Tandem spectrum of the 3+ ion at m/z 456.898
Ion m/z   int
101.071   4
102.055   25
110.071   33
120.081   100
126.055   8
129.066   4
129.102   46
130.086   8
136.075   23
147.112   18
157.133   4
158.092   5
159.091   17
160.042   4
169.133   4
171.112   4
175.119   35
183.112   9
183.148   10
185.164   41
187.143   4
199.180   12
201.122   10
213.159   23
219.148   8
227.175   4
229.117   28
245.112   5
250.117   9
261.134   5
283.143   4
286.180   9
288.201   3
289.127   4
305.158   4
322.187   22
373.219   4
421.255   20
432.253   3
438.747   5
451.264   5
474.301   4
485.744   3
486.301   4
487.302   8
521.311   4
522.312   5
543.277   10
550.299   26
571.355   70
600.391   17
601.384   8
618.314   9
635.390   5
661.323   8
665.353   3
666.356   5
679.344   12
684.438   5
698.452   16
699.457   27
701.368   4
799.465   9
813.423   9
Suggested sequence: GKVEEFEEVFR
Confidence in the match: almost certain, 98%
Mods: none
Theoretical neutral mass: 1367.6721 Da
Intensity explained: 30%
Cleavages seen: 6 of 10
Protein match: 25S rRNA (cytosine(2278)-C(5))-methyltransferase (RCM1, P53972)
Protein positions: 445-455
Species: Saccharomyces cerevisiae
Precursor neutral mass: 1367.672 Da
Residues whose order the peaks leave open: G1-E5
Peaks accounted for: 175.119: y1, 322.187: y2, 421.255: y3, 550.299: y4, 679.344: y5, 543.277: b5, 158.092: y1-NH3, 305.158: y2-NH3, 102.055: Imm-E, 120.081: Imm-F
Likely also present: IDIPISVR, charge 2, m/z 456.78; its peaks: 229.117: b2, 474.301: y4, 571.355: y5, 684.438: y6, 799.465: y7

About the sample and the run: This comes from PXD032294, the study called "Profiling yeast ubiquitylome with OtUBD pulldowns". The origin of the sample is Saccharomyces cerevisiae. The sample: material: whole cell lysate, affinity pulldown eluate; medium: YPD; time: mid-exponential phase. Digestion protease: trypsin. Measurements were performed with Q Exactive as the instrument.